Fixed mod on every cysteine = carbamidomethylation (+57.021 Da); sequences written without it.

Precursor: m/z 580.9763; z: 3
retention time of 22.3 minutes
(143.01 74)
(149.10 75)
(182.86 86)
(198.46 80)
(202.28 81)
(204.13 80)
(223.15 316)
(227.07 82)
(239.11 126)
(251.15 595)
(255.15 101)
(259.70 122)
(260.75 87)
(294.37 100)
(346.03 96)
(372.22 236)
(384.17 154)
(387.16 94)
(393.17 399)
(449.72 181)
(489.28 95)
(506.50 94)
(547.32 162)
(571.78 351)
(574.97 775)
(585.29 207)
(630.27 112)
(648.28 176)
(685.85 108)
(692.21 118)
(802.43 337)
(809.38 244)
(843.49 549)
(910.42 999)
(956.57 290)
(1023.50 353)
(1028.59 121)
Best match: HTANSHHLSALVTPAGK (confident)
PTMs: none; Formula: C75H121N25O23; Precursor mass error: +0.2 ppm; Share of listed intensity explained: 57%; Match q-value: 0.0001; Protein match: Lysosome-associated membrane glycoprotein 5 (LAMP5, Q9UJQ1); Position in protein: 162-178; Measured neutral mass: 1739.907 Da
Annotation:
204.13 → y2
372.22 → y4
843.49 → y9
956.57 → y10
547.32 → y11^2
802.43 → y16^2
239.11 → b2
648.28 → b6
393.17 → b7^2
449.72 → b8^2
585.29 → b11^2
630.27 → b6-18
384.17 → b7-18^2
574.97 → prec-18^3
223.15 → internal-HL-28
251.15 → internal-HL

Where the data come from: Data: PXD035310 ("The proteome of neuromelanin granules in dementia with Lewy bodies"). The sample derives from Homo sapiens. Digested with trypsin. Fragment spectra were generated by HCD and measured on Orbitrap Fusion Lumos.